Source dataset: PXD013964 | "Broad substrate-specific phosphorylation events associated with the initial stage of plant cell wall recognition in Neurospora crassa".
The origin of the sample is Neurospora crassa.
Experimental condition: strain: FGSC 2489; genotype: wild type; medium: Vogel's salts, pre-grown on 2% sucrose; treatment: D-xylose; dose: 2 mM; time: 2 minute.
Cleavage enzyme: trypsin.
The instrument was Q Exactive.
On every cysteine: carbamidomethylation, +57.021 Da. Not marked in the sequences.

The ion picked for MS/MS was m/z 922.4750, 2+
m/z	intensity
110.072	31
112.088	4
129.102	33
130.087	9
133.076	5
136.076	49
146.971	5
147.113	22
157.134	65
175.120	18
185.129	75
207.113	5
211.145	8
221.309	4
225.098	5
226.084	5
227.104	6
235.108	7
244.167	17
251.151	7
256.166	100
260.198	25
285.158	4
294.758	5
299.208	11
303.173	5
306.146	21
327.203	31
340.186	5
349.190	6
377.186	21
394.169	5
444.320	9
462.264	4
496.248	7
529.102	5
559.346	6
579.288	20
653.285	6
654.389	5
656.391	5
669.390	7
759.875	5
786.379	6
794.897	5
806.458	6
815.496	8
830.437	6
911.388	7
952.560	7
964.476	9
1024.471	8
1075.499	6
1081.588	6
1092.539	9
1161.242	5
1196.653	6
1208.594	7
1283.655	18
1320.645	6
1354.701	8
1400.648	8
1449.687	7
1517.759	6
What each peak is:
mz,ion
256.166,b3
185.129,b2
157.134,a2
136.076,imm(Y)
129.102,y1-H2O
327.203,b4
110.072,imm(H)
260.198,y2
147.113,y1
306.146,int(AAY)
579.288,b11 2+
1283.655,y11
299.208,a4
444.320,y4
130.087,y1-NH3
1354.701,y12
815.496,y7
1400.648,b13
235.108,int(AY)
952.560,y8
669.390,y6-H2O
1081.588,y9
559.346,y5
786.379,y14-NH3 2+
1517.759,y13
794.897,y14 2+
207.113,int(AY-CO)
Ranked matches:
1) AIAAYASDEHKQDALLK | 0.90
Modifications: none | Chemical formula: C81H130N22O27 | Theoretical neutral mass: 1842.9476 Da | Backbone bonds with an ion: 13 of 16 | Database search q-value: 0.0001 | From protein: Aspartokinase (NCU04118, Q1K7N1) | Residues: 75-91 | Neutral mass: 1842.935 Da | Order taken from the database: A1-I2, S7-D8, A14-L15